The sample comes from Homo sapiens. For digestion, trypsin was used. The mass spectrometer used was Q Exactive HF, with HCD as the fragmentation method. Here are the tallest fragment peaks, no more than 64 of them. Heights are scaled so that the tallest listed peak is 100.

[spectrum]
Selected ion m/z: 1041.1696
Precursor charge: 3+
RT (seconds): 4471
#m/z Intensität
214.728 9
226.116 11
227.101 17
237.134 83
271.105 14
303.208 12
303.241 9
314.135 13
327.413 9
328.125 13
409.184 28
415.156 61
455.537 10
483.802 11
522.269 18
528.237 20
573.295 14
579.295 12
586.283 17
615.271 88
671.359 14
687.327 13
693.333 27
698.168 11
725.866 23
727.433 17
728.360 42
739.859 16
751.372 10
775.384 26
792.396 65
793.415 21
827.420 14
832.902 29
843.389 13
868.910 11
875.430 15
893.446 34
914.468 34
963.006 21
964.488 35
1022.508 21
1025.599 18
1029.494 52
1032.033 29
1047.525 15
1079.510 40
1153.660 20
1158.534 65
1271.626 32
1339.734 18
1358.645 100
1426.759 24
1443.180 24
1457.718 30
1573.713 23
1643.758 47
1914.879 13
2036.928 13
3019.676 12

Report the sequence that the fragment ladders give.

The precursor appears at m/z 1041.1696 with charge 3+; its neutral mass is 3120.487 Da.

y ladder, read from the C-terminal end, beginning with water plus a proton (19.018):
y2 271.105: +252.087 = a mass that would fit D + H
y3 328.125: +57.020 = G
y4 415.156: +87.031 = S
y5 528.237: +113.081 = L/I
y6 615.271: +87.034 = S
y7 728.360: +113.089 = L/I
y8 827.420: +99.060 = V
y9 914.468: +87.048 = S
y10 1029.494: +115.026 = D
y11 1158.534: +129.040 = E
y12 1271.626: +113.092 = L/I
y13 1358.645: +87.019 = S
y14 1457.718: +99.073 = V
y ion 1914.879: +457.161 = an unread stretch
Last y ion to whole peptide (MH+): 1206.62 = an unread stretch

For the b series, read from the N-terminus and start from a proton (1.007):
b2 237.134: +236.127 = a mass that would fit H + V
b4 409.184: +172.050 = a mass that would fit D + G
b5 522.269: +113.085 = L/I
b6 579.295: +57.026 = G
b7 693.333: +114.038 = N
b8 792.396: +99.063 = V
b9 893.446: +101.050 = T
b10 964.488: +71.042 = A
b11 1079.510: +115.022 = D

Joining the ladders at b 1079.510 and y 1914.879: 128.11 = K

These steps get as far as [gap 236.127][gap 172.050]LGNVTADK[gap 457.161]VSLEDSVLSLSG[gap 252.087], leaving the gaps open. L is written for L/I.

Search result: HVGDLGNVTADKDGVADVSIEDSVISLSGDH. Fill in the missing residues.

236.127: HV, 236.127 by calculation
172.050: GD, 172.048 by calculation
457.161: DGVAD, 457.181 by calculation
252.087: DH, 252.086 by calculation
Total: 3120.485 Da calculated, 3120.487 Da from the precursor.

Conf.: 0.99
Peaks accounted for:
1358.65,y13
615.27,y6
237.13,b2
1158.53,y11
792.40,b8
415.16,y4
1029.49,y10
1643.76,y16
728.36,y7
1079.51,b11
964.49,b10
893.45,b9
914.47,y9
1271.63,y12
1457.72,y14
832.90,b17^2
409.18,b4
693.33,b7
775.38,b16^2
1443.18,y29^2
528.24,y5
522.27,b5
739.86,b15^2
875.43,b9-H2O
827.42,y8
271.11,y2
1914.88,y19
328.13,y3
579.30,b6